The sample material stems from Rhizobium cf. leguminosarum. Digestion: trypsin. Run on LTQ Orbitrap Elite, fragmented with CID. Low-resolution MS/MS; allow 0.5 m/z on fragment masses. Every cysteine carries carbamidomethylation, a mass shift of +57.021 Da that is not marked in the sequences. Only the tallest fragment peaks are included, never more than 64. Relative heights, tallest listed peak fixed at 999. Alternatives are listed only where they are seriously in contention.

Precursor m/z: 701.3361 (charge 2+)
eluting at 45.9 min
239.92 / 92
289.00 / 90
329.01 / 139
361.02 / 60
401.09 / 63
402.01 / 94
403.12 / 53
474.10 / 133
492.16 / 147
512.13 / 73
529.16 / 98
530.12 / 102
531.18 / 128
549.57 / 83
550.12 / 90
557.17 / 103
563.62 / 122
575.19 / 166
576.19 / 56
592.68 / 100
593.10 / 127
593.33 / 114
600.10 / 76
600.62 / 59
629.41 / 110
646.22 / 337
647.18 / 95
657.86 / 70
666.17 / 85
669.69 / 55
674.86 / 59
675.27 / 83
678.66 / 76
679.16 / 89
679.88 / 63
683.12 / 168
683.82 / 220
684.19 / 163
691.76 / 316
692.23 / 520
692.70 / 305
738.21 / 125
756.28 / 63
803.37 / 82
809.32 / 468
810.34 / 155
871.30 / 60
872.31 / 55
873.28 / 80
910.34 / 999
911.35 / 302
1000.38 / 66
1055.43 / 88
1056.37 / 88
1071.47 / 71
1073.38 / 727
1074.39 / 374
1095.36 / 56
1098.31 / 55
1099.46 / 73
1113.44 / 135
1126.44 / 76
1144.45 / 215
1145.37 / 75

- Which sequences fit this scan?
  * GSIAYTYDEINR, probability 99%

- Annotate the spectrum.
  910.34 y7; 1073.38 y8; 692.23 prec-H2O++; 809.32 y6; 1074.39 y8 isotope; 646.22 y5; 911.35 y7 isotope; 1144.45 y9; 575.19 b6-H2O; 810.34 y6 isotope; 492.16 b5; 329.01 b4; 1113.44 b10; 474.10 b5-H2O; 531.18 y4; 593.10 b6; 738.21 b7-H2O; 629.41 y10++; 647.18 y5 isotope; 289.00 y2; 1056.37 y8-NH3; 1055.43 y8-H2O; 1126.44 y9-H2O; 1145.37 y9 isotope; 1000.38 b9; 756.28 b7; 871.30 b8; 1095.36 b10-H2O

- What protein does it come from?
  Oxidoreductase family, NAD-binding Rossmann fold protein (DLJ82_0155, A0A2Z4Y9N0, Rhizobium leguminosarum), residues 285 to 296; number of other genes with the same peptide: 14.

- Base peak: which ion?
  m/z: 910.34 | Ion: y7 | Description: the last 7 residues (TYDEINR), charge 1+

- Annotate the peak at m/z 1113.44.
  Ion b10 is the peak at m/z 1113.44: the first 10 residues (GSIAYTYDEI), charge 1+.

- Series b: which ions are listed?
  b4, b5, b6, b7, b8, b9 and b10.